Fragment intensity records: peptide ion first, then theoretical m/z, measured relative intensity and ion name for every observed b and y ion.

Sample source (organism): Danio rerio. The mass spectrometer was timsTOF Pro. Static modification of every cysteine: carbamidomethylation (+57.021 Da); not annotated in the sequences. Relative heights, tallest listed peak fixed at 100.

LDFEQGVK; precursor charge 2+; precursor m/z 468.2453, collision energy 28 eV
246.181 / 40 "y2" | 303.203 / 36 "y3" | 376.187 / 33 "b3" | 431.261 / 100 "y4"
505.229 / 52 "b4" | 560.304 / 40 "y5" | 707.372 / 32 "y6" | 822.399 / 37 "y7"

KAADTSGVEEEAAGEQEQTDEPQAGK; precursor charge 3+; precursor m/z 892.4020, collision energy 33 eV
204.134 / 21 "y2" | 271.176 / 20 "b3" | 275.171 / 23 "y3" | 386.203 / 19 "b4"
403.230 / 5 "y4" | 487.233 / 28 "y9(2+)" | 487.251 / 10 "b5" | 494.733 / 23 "b10(2+)"
500.283 / 100 "y5" | 551.754 / 28 "y10(2+)" | 559.254 / 24 "b11(2+)" | 574.283 / 14 "b6"
594.773 / 20 "b12(2+)" | 615.784 / 13 "y11(2+)" | 629.325 / 19 "y6" | 630.291 / 24 "b13(2+)"
631.305 / 11 "b7" | 658.802 / 17 "b14(2+)" | 680.305 / 24 "y12(2+)" | 708.815 / 29 "y13(2+)"
723.323 / 22 "b15(2+)" | 730.373 / 20 "b8" | 744.334 / 41 "y14(2+)" | 744.352 / 36 "y7"
779.853 / 17 "y15(2+)" | 787.352 / 17 "b16(2+)" | 844.374 / 11 "y16(2+)" | 845.400 / 16 "y8"
851.874 / 11 "b17(2+)" | 859.416 / 9 "b9" | 908.895 / 4 "y17(2+)" | 915.903 / 47 "b18(2+)"
966.427 / 16 "b19(2+)" | 973.417 / 34 "y18(2+)" | 973.458 / 15 "y9" | 988.458 / 5 "b10"
1022.951 / 13 "y19(2+)" | 1023.940 / 27 "b20(2+)" | 1051.461 / 23 "y20(2+)" | 1088.462 / 20 "b21(2+)"
1094.977 / 27 "y21(2+)" | 1102.501 / 5 "y10" | 1117.501 / 4 "b11" | 1188.538 / 11 "b12"
1201.017 / 6 "b23(2+)" | 1230.560 / 16 "y11" | 1236.536 / 14 "b24(2+)" | 1238.533 / 18 "y24(2+)"
1259.575 / 16 "b13" | 1265.047 / 15 "b25(2+)" | 1316.596 / 26 "b14" | 1359.602 / 20 "y12"
1445.639 / 11 "b15"

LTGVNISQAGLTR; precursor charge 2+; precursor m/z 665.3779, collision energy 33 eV
272.160 / 27 "b3" | 276.167 / 30 "y2" | 371.229 / 25 "b4" | 389.251 / 7 "y3"
446.272 / 42 "y4" | 485.272 / 17 "b5" | 517.309 / 35 "y5" | 598.356 / 69 "b6"
645.368 / 67 "y6" | 685.388 / 5 "b7" | 732.400 / 100 "y7" | 813.446 / 14 "b8"
845.484 / 33 "y8" | 959.527 / 61 "y9" | 1058.595 / 12 "y10" | 1115.617 / 23 "y11"
1216.664 / 11 "y12"

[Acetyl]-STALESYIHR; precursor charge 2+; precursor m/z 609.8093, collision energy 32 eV
231.098 / 25 "b2" | 302.135 / 85 "b3" | 312.178 / 54 "y2" | 415.219 / 33 "b4"
425.262 / 16 "y3" | 544.261 / 20 "b5" | 588.325 / 10 "y4" | 631.293 / 4 "b6"
675.357 / 68 "y5" | 804.400 / 100 "y6" | 917.484 / 73 "y7" | 988.521 / 24 "y8"
1044.500 / 8 "b9" | 1089.569 / 11 "y9"

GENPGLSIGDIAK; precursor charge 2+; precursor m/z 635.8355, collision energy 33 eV
218.150 / 77 "y2" | 301.114 / 57 "b3" | 331.234 / 51 "y3" | 398.167 / 67 "b4"
446.261 / 73 "y4" | 455.188 / 29 "b5" | 503.282 / 14 "y5" | 568.273 / 100 "b6"
616.366 / 30 "y6" | 703.398 / 70 "y7" | 816.483 / 33 "y8" | 873.504 / 29 "y9"
970.557 / 14 "y10"

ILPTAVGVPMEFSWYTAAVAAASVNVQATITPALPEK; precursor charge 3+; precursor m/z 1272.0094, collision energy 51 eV
276.155 / 52 "y2" | 373.208 / 36 "y3" | 486.292 / 79 "y4" | 496.313 / 41 "b5"
557.329 / 59 "y5" | 595.381 / 32 "b6" | 652.403 / 32 "b7" | 654.382 / 100 "y6"
751.471 / 86 "b8" | 755.430 / 43 "y7" | 868.514 / 41 "y8" | 1040.599 / 14 "y10"

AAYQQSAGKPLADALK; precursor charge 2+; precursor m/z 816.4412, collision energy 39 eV
260.197 / 39 "y2" | 306.145 / 30 "b3" | 331.234 / 15 "y3" | 434.203 / 48 "b4"
446.261 / 29 "y4" | 517.298 / 32 "y5" | 562.262 / 65 "b5" | 630.382 / 53 "y6"
649.294 / 32 "b6" | 720.331 / 32 "b7" | 727.435 / 100 "y7" | 777.353 / 35 "b8"
855.530 / 38 "y8" | 905.448 / 14 "b9" | 912.551 / 17 "y9" | 983.588 / 18 "y10"
1002.500 / 29 "b10" | 1070.620 / 27 "y11" | 1115.584 / 7 "b11" | 1186.621 / 29 "b12"
1198.679 / 20 "y12" | 1301.648 / 27 "b13" | 1326.738 / 6 "y13" | 1372.686 / 13 "b14"

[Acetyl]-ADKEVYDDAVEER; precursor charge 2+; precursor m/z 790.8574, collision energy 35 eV
486.219 / 74 "b4" | 585.288 / 50 "b5" | 603.310 / 80 "y5" | 718.337 / 29 "y6"
748.351 / 37 "b6" | 833.364 / 66 "y7" | 863.378 / 14 "b7" | 996.427 / 17 "y8"
1095.495 / 59 "y9" | 1224.538 / 100 "y10"

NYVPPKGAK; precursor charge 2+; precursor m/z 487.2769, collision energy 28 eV
218.150 / 11 "y2" | 275.171 / 11 "y3" | 278.114 / 29 "b2" | 377.182 / 25 "b3"
403.266 / 7 "y4" | 500.319 / 20 "y5" | 597.372 / 100 "y6" | 696.440 / 27 "y7"
756.404 / 54 "b7" | 827.441 / 21 "b8" | 859.504 / 6 "y8"

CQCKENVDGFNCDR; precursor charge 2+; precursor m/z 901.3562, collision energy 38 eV
289.096 / 100 "b2" | 290.146 / 90 "y2" | 449.127 / 22 "b3" | 577.222 / 73 "b4"
706.265 / 18 "b5" | 711.288 / 78 "y5" | 768.309 / 61 "y6" | 883.336 / 61 "y7"
919.376 / 18 "b7" | 982.405 / 37 "y8" | 1034.403 / 63 "b8" | 1091.424 / 67 "b9"
1225.490 / 35 "y10" | 1353.585 / 43 "y11"